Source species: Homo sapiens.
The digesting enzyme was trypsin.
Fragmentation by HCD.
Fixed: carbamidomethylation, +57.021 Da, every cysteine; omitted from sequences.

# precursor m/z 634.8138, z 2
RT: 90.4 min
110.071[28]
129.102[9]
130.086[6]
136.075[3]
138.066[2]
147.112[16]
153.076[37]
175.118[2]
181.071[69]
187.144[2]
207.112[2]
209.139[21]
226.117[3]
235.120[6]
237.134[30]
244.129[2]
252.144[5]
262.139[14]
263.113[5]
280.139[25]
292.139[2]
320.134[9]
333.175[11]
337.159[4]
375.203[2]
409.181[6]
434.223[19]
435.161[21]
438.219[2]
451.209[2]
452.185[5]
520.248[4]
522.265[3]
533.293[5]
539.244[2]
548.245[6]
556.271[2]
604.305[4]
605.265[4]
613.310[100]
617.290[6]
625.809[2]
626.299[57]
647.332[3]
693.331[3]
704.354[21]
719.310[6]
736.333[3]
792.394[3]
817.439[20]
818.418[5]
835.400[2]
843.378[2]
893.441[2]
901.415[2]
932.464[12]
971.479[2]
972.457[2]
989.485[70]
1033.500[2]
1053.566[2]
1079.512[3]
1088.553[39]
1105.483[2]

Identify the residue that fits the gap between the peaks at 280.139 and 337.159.
Gap: 57.020 | Match: glycine (G) | Residue mass: 57.021

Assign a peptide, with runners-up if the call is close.
* [+43.0058]-HVGDLGNVTADK	99%

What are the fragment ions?
ion	m/z
y(1)	147.112
y(2)	262.139
y(3)	333.175
y(4)	434.223
y(5)	533.293
y(6)	647.332
y(7)	704.354
y(8)	817.439
y(9)	932.464
y(10)	989.485
y(11)	1088.553
b(1)	181.071
b(2)	280.139
b(3)	337.159
b(4)	452.185
b(7)	736.333
b(8)	835.400
y(1)-H2O	129.102
y(1)-NH3	130.086
y(2)-H2O	244.129
y(10)-H2O	971.479
y(10)-NH3	972.457
b(7)-NH3	719.310
b(11)-NH3	1105.483
a(1)	153.076
a(2)	252.144
precursor-H2O^2+	625.809
precursor-NH3^2+	626.299
immonium H	110.071

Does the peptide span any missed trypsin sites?
No site was missed.

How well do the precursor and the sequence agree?
The theoretical m/z is 634.8151, which gives an error of -2.1 ppm.

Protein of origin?
Superoxide dismutase [Cu-Zn] (SOD1, P00441), residues 81 to 92.

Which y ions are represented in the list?
y1, y2, y3, y4, y5, y6, y7, y8, y9, y10 and y11.